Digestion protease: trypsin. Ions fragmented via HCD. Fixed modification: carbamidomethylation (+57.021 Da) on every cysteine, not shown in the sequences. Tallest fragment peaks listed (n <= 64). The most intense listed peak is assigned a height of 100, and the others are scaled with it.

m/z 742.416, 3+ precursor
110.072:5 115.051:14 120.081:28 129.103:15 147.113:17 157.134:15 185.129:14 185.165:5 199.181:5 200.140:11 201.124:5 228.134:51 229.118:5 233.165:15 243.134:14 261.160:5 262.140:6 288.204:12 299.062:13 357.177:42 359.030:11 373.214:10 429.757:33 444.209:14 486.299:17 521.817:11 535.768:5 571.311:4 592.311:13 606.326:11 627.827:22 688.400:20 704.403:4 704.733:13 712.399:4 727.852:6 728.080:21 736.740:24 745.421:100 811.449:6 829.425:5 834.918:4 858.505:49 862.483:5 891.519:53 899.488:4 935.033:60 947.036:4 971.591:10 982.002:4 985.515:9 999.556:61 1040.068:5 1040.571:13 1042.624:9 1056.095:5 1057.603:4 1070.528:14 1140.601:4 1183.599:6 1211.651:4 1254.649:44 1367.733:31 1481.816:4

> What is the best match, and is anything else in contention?
(carb)-ALESPERPFLAILGGAKVADK (99%)

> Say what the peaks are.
{"115.051": "b1", "120.081": "imm F", "129.103": "y1-H2O", "147.113": "y1", "157.134": "LA-CO internal", "185.129": "LA internal", "200.140": "a2", "228.134": "b2", "233.165": "FL-CO internal", "243.134": "LE internal", "261.160": "FL internal", "262.140": "y2", "357.177": "b3", "373.214": "y8++", "429.757": "y9++", "444.209": "b4", "486.299": "y10++", "521.817": "y11++", "535.768": "b9++", "592.311": "b10++", "627.827": "b11++", "688.400": "y7", "704.403": "y20+++", "736.740": "p-NH3+++", "745.421": "y8", "858.505": "y9", "891.519": "y17++", "935.033": "y18++", "947.036": "b18++", "971.591": "y10", "999.556": "y19++", "1040.068": "b20++", "1040.571": "b20++ M+1", "1042.624": "y11", "1056.095": "y20++", "1070.528": "b9", "1254.649": "b11", "1367.733": "b12"}